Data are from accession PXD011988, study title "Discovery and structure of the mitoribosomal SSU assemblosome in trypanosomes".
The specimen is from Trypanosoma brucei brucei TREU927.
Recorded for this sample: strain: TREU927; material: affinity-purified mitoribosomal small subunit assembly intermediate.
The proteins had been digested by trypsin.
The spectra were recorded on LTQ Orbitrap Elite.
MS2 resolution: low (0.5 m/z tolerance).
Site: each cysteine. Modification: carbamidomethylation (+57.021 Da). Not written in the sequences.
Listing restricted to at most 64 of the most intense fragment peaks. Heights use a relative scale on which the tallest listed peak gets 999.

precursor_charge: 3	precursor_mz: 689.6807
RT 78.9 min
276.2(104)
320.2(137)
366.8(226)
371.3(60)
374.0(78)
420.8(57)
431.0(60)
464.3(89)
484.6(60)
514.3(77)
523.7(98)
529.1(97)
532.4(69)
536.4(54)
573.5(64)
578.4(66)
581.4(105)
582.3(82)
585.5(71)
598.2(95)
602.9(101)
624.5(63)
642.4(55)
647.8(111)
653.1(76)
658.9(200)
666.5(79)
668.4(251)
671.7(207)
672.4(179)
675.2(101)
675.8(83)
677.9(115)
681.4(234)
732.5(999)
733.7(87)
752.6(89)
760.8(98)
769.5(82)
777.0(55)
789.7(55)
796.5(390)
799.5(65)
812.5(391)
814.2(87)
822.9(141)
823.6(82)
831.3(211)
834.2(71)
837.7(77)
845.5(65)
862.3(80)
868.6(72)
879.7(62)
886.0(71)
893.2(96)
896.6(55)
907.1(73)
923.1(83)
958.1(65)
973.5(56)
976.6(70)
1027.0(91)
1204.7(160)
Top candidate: EMAPELQLEYMPVLFTR
Reliability: 99%
PTMs: none
Monoisotopic mass: 2066.0217 Da
Mass error: -0.7 ppm
Intensity explained: 31%
Bonds covered: 7 of 16
Protein match: Uncharacterized protein (Tb06.4F7.230, Q586A6)
Neutral mass: 2066.020 Da
Order not shown by the fragments: E1-A3, P4-Q7, E9-Y10, P12-V13, L14-F15, T16-R17
Peak assignments:
mz,ion
276.2,y2
366.8,y6^2+
536.4,y4
578.4,y9^2+
602.9,b10^2+
668.4,b11^2+
732.5,y6
733.7,y6 13C
799.5,b7
814.2,b14-H2O^2+
845.5,y7-H2O
868.6,y14^2+
896.6,b15^2+
1204.7,b10